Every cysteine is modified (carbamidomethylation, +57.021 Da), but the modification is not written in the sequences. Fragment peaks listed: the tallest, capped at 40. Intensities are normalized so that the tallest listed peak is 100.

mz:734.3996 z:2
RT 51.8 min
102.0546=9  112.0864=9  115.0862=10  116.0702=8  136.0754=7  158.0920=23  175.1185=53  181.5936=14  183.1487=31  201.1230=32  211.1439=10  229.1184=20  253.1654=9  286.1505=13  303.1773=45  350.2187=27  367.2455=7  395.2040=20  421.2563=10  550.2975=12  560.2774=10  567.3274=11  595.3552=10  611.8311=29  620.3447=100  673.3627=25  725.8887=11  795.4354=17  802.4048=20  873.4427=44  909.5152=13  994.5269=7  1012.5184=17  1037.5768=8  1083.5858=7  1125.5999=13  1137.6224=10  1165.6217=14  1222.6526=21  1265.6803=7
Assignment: VEPLRAELQEGAR
Assignment confidence: firm, 99%
Modified residues: none | Precursor error: +0.3 ppm | Matched intensity: 79% | Cleavages seen: 8 of 12 | From protein: Apolipoprotein A-I (APOA1, P02647) | Protein's organism: Homo sapiens
Fragment matches: y11^2+ (620.3447), y1 (175.1185), y3 (303.1773), y8 (873.4427), a2 (201.1230), int. PL-CO (183.1487), b11^2+ (611.8311), y6 (673.3627), y1-NH3 (158.0920), b11 (1222.6526), b2 (229.1184), y7 (802.4048), b7 (795.4354), y9-NH3 (1012.5184), b10 (1165.6217), y3-NH3 (286.1505), y10-NH3 (1125.5999), int. PLRAE (567.3274), parent-NH3^2+ (725.8887), int. PL (211.1439), b5 (595.3552), a10 (1137.6224), y5 (560.2774), immonium E (102.0546), immonium R-NH3 (112.0864), int. PLR (367.2455)

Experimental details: The sample was obtained from Homo sapiens. Methods study comparing protein extraction protocols for fresh-frozen human sural nerve tissue: 8 M urea versus RIPA buffer, homogenised by Bioruptor sonication or Bullet Blender, plus a combined RIPA-then-urea Bullet Blender protocol. The combined protocol was also applied to different tissue amounts (0.6 to 10 mg) from the same nerve to find the minimum input giving consistent protein identification. The sample: material: sural nerve tissue, fresh frozen; extract: RIPA buffer then 8 M urea, Bullet Blender; dose: 4700 µg tissue. Protease used: trypsin. The peptide ions were fragmented by HCD; the mass spectrometer was Orbitrap Eclipse.